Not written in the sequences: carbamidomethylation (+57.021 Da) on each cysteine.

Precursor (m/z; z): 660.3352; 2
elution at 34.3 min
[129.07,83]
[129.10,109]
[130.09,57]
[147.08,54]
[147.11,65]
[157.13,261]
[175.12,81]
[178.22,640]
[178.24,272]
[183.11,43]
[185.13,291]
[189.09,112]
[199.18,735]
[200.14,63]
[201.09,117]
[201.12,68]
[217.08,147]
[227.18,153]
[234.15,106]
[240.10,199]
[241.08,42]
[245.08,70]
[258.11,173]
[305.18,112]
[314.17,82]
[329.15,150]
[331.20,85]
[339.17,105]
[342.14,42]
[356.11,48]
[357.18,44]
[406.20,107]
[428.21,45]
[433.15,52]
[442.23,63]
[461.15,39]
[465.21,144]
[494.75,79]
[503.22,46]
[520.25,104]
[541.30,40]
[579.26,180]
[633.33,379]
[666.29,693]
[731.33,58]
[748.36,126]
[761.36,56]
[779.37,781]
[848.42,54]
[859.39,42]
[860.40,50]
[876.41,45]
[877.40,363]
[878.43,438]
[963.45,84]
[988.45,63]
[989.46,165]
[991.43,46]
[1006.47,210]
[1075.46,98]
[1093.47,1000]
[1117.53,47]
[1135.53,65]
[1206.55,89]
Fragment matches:
y1 147.11
y2 234.15
y3 305.18
y4 465.21
y5 579.26
y6 666.29
y7 779.37
y10 1135.53
b2 185.13
b3 314.17
b4 442.23
b5 541.30
y1-H2O 129.10
y1-NH3 130.09
y7-H2O 761.36
y9-NH3 989.46
y9-H2O²⁺ 494.75
y10-H2O 1117.53
a2 157.13
internal AEQ 329.15
internal EQV-H2O 339.17
internal EQV 357.18
internal AEQV 428.21
internal SNCA 433.15
Top candidate: LAEQVLSNCASK, very strong, 99%
Modifications: only the fixed ones; Elemental formula: C54H94N16O20S; Error: +0.6 ppm; Matched intensity: 36%; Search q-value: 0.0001; Neutral mass: 1318.656 Da

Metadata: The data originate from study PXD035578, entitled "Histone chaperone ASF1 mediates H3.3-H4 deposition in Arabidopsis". Source species: Arabidopsis thaliana. The study asks whether the Arabidopsis histone chaperone ASF1 works with the HIRA (H3.3) or CAF-1 (H3.1) deposition pathway. Immunoprecipitation-mass spectrometry of tagged ASF1A and ASF1B from inflorescences identified interacting proteins, alongside genetic, chromatin and transcriptomic analyses of asf1 mutants. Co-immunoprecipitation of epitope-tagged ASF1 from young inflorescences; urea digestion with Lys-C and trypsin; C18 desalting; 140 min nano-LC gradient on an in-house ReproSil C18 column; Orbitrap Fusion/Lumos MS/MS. Conditions of this sample: strain: Col-0; method: IP-MS, 140 min gradient, Orbitrap. Proteolysis was carried out with trypsin. Fragmentation: HCD.